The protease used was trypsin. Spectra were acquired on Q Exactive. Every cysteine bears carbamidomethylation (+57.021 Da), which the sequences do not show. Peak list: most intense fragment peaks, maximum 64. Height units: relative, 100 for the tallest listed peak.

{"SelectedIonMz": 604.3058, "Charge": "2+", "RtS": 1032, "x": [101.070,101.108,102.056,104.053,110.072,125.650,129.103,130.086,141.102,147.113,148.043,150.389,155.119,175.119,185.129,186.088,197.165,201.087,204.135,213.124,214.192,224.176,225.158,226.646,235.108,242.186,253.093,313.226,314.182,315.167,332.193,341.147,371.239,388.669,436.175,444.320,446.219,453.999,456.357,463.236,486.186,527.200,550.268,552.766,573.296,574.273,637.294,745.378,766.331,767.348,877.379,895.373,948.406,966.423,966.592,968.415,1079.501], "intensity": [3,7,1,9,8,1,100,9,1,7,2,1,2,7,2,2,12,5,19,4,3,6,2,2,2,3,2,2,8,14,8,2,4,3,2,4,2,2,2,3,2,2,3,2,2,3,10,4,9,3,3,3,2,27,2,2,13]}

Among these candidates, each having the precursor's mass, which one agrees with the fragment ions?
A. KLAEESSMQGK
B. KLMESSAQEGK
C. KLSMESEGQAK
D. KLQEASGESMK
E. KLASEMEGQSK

A; KLAEESSMQGK.

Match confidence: 99%
Peaks accounted for:
ion	m/z
y1+ +K	147.113
y2+ +G	204.135
y3+ +Q	332.193
y4+ +M	463.236
y5+ +S	550.268
y6+ +S	637.294
y7+ +E	766.331
y8+ +E	895.373
y9+ +A	966.423
y10+ +L	1079.501
b2+ +KL	242.186
b3+ +A	313.226
b7+	745.378
y1-H2O+	129.103
y1-NH3+	130.086
y3-H2O+	314.182
y3-NH3+	315.167
y8-H2O+	877.379
y9-H2O+	948.406
b2-H2O+	224.176
b2-NH3+	225.158
a1+	101.108
a2+	214.192
internal LA	185.129
internal QG	186.088
internal AE	201.087
imm(Q)	101.070
imm(E)	102.056
imm(M)	104.053